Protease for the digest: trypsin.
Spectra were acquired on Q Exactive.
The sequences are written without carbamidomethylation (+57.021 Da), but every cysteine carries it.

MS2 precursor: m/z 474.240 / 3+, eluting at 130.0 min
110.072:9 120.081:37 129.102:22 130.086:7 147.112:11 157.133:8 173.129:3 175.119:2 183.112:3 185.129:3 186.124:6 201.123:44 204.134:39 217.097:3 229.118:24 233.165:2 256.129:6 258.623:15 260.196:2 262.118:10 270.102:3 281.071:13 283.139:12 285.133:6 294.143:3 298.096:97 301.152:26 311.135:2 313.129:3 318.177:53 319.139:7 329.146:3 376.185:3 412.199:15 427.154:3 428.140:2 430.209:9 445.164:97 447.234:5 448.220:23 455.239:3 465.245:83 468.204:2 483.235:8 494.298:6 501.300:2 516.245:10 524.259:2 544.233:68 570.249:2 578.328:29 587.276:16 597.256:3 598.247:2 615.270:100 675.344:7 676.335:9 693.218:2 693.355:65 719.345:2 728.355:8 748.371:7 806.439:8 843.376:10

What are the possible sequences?
CHFVAIDIFNGK
Estimated probability: 0.99

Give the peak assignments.
110.072	imm. H
120.081	imm. F
129.102	y1-H2O
130.086	y1-NH3
147.112	y1
157.133	int(AI-CO)
185.129	int(AI)
186.124	y2-H2O
201.123	int(ID-CO)
204.134	y2
229.118	int(ID)
262.118	int(FN)
270.102	a2
285.133	int(HF)
298.096	b2
301.152	y3-NH3
318.177	y3
319.139	int(FNG)
376.185	int(DIF)
427.154	b3-H2O
445.164	b3
447.234	y4-H2O
448.220	y4-NH3
455.239	int(HFVA)
465.245	y4
544.233	b4
578.328	y5
587.276	a5
597.256	b5-H2O
615.270	b5
675.344	y6-H2O
676.335	y6-NH3
693.355	y6
728.355	b6
806.439	y7
843.376	b7